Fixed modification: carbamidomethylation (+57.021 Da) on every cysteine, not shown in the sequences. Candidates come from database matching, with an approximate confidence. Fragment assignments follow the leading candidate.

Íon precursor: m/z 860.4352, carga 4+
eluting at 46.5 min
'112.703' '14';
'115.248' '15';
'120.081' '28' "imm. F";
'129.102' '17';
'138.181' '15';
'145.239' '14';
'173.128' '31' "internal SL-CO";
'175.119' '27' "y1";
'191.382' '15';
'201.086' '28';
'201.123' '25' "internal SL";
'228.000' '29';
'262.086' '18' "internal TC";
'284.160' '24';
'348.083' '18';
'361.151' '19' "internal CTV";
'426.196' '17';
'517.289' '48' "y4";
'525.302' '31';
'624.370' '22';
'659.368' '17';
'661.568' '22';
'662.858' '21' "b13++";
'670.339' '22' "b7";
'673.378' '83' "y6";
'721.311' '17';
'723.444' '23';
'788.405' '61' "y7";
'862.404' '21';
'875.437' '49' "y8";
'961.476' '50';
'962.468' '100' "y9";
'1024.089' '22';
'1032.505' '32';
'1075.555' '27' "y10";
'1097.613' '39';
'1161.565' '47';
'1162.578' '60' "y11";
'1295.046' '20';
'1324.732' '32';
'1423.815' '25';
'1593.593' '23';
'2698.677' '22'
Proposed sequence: ESGPSLVKPSQTLSLTCTVSGFSLSSN[+0.9840]GVGWVR (very likely)
Modifications: deamidation on N27; Chemical formula: C149H240N40O51S; Theoretical neutral mass: 3437.7137 Da; Error: -0.6 ppm; Share of listed intensity explained: 48%; Bond coverage: 10 of 32; Measured neutral mass: 3437.712 Da; Order not fixed by the main ion series: E1-V7, K8-L13, S14-F22, G28-V29, G30-V32

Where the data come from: The protein sample was treated with trypsin for digestion. Data acquired on Q Exactive.